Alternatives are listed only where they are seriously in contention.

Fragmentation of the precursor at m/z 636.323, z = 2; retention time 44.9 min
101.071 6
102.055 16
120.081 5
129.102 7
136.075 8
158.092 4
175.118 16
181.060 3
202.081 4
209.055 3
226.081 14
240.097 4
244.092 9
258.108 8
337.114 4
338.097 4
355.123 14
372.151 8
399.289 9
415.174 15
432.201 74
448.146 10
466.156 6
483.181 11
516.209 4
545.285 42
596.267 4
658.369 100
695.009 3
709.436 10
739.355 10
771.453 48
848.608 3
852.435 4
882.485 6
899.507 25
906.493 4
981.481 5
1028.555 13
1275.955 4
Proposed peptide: ENEQILLPC[Carbamidomethyl]R
Match confidence: confident
Modifications: carbamidomethylation on C9
Calculated monoisotopic mass: 1270.6340 Da
Share of listed intensity explained: 80%
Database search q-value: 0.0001
Protein match: Hemicentin-1 (A0A5K4FDL1)
Position in protein: 2610-2619
Protein's organism: Schistosoma mansoni
Measured neutral mass: 1270.631 Da
Order not shown by the fragments: E1-N2, P8-C9
Ions assigned: 175.118: y1+, 432.201: y3+, 545.285: y4+, 658.369: y5+, 771.453: y6+, 899.507: y7+, 1028.555: y8+, 244.092: b2+, 158.092: y1-NH3+, 415.174: y3-NH3+, 882.485: y7-NH3+, 226.081: b2-H2O+, 355.123: b3-H2O+, 483.181: b4-H2O+, 596.267: b5-H2O+, 102.055: a1+, 240.097: int. EQ-H2O, 258.108: int. EQ, 372.151: int. NEQ, 101.071: imm. Q

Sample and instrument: The biological source of the sample is Schistosoma mansoni. Sample details: material: esophageal fragment of adult worm; time: adult, 45 days after mouse infection. Enzyme used for proteolysis: trypsin. Note that the instrument was Q Exactive HF.